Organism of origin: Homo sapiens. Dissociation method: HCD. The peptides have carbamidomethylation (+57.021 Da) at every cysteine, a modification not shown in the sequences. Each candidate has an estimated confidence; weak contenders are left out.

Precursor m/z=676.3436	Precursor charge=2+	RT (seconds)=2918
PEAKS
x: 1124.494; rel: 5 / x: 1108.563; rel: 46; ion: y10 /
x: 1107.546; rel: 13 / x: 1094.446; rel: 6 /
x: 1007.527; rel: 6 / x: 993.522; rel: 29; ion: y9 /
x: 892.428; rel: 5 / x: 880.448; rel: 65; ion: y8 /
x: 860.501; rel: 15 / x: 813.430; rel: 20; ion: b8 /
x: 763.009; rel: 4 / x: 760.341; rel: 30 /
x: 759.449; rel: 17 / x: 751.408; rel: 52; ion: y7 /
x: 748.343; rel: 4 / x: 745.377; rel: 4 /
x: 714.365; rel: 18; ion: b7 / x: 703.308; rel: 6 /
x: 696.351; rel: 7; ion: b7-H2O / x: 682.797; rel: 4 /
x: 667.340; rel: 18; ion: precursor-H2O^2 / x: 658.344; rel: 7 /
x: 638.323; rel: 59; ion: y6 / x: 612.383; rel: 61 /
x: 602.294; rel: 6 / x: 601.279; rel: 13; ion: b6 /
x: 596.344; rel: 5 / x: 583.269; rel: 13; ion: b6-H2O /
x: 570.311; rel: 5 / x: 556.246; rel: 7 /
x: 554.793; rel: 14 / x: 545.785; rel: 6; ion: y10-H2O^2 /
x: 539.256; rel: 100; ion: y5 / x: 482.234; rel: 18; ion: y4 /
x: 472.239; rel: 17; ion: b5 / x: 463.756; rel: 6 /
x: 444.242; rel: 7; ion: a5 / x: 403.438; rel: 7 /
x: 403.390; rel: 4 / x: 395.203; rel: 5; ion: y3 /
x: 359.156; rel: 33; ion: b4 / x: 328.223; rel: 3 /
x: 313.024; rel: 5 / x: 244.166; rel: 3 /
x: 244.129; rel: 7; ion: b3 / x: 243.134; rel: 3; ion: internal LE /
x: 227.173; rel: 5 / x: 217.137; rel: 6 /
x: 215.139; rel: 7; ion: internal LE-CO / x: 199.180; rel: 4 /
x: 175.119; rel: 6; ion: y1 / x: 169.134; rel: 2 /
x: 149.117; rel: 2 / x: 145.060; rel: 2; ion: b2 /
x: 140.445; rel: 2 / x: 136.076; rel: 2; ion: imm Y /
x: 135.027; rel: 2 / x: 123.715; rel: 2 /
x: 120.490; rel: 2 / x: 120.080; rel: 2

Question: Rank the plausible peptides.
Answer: SGVDLELVGSGYR [near certain, 99%]

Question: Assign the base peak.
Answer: Assignment for m/z 539.256: y5, i.e. the last 5 residues (GSGYR), charge 1+.

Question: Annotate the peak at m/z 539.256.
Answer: The signal at m/z 539.256 is annotated y5: the last 5 residues (GSGYR), charge 1+.

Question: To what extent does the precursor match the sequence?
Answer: Calculation gives m/z 676.3462, hence an error of -3.9 ppm.